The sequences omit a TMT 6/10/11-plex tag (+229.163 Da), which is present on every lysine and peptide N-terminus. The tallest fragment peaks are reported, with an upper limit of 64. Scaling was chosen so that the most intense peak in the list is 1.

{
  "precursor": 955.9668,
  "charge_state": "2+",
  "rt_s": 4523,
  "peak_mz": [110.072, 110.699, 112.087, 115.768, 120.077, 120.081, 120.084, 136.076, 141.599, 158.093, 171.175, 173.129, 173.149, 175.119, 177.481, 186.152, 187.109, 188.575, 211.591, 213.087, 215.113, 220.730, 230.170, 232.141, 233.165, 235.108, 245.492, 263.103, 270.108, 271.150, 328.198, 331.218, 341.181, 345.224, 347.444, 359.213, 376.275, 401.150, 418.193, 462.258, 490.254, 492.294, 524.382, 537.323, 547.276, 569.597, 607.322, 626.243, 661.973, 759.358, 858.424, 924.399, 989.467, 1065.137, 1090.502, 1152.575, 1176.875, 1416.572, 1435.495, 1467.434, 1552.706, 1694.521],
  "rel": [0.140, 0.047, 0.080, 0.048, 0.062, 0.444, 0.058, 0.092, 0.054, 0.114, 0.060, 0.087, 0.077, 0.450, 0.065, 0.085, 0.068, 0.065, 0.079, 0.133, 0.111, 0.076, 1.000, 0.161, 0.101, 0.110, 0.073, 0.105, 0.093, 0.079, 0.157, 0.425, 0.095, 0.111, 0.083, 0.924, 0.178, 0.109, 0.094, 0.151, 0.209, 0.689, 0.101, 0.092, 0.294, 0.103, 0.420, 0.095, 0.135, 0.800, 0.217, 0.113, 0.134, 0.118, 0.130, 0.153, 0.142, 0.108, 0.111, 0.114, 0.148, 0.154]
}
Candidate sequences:
1. EMGPDVMTVDDFLGR | very high
Molecular formula: C79[13C]4H132N19[15N]O27S2
Intensity explained: 71%
Protein: Homoserine dehydrogenase (KIW84_053268, A0A9D4WQ07)
Assignments:
y1+	175.119
y2+	232.141
y3+	345.224
y4+	492.294
y5+	607.322
y10+	1152.575
y14+	1552.706
b1+	359.213
b2+	490.254
b3+	547.276
b5+	759.358
b6+	858.424
b7+	989.467
b8+	1090.502
y1-NH3+	158.093
y2-NH3+	215.113
y3-NH3+	328.198
a1+	331.218
a2+	462.258
internal PD	213.087
internal DF-CO	235.108
internal DF	263.103
internal GPD	270.108
internal MGPD	401.150
imm(R-NH3)	112.087
imm(F)	120.081
cleaved tag	230.170

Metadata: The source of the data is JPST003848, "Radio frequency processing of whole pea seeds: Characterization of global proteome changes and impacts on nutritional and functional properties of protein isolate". Sampled organism(s): Lathyrus oleraceus subsp. oleraceus. Recorded for this sample: material: seed protein isolate. Proteolysis: trypsin. Tandem mass spectra were obtained on Q Exactive by means of HCD fragmentation.